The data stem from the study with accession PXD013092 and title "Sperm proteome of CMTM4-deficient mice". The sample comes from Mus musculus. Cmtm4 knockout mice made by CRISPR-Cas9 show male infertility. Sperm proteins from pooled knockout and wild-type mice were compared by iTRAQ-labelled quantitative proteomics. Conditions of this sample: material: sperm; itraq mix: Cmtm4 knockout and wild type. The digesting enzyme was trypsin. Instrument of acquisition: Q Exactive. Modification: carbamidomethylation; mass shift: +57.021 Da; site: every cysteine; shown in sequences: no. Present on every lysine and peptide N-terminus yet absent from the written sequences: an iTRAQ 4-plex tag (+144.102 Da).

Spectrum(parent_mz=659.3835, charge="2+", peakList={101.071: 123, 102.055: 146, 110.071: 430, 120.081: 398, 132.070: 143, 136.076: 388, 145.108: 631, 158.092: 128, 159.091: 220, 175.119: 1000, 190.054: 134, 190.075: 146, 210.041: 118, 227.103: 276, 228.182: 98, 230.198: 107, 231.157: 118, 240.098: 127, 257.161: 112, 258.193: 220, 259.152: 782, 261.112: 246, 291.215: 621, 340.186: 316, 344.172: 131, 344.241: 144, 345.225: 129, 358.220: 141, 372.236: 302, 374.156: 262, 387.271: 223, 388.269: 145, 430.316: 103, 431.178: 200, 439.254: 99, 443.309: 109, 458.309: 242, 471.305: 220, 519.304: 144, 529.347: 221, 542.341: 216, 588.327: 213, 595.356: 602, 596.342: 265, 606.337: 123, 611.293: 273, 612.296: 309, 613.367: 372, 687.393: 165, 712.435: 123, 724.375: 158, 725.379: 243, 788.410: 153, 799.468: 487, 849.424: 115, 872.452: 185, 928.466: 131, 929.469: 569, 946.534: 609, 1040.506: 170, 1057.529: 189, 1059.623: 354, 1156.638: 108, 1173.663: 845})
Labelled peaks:
| m/z | ion |
|---|---|
| 175.119 | y(1) +R |
| 387.271 | y(3) +IV |
| 613.367 | y(5) +PE |
| 712.435 | y(6) +V |
| 799.468 | y(7) +S |
| 946.534 | y(8) +F |
| 1059.623 | y(9) +I |
| 259.152 | b(1) +N |
| 372.236 | b(2) +I |
| 519.304 | b(3) +F |
| 606.337 | b(4) +S |
| 158.092 | y(1)-NH3 |
| 257.161 | y(2)-NH3 |
| 595.356 | y(5)-H2O |
| 596.342 | y(5)-NH3 |
| 588.327 | b(4)-H2O |
| 687.393 | b(5)-H2O |
| 231.157 | a(1) |
| 344.241 | a(2) |
| 340.186 | PEI internal |
| 439.254 | VPEI internal |
| 102.055 | immonium E |
| 120.081 | immonium F |
| 145.108 | whole tag |
Leading candidate: NIFSVPEIVR
Match probability: 99%
Modifications: only the fixed ones | Calculated mass: 1316.7574 Da | Explained intensity: 47% | Source protein: Exocyst complex component 3 (Exoc3, Q6KAR6) | Location: 128-137 | Protein's organism: Mus musculus | Stretches of unproven order: P6-E7, I8-V9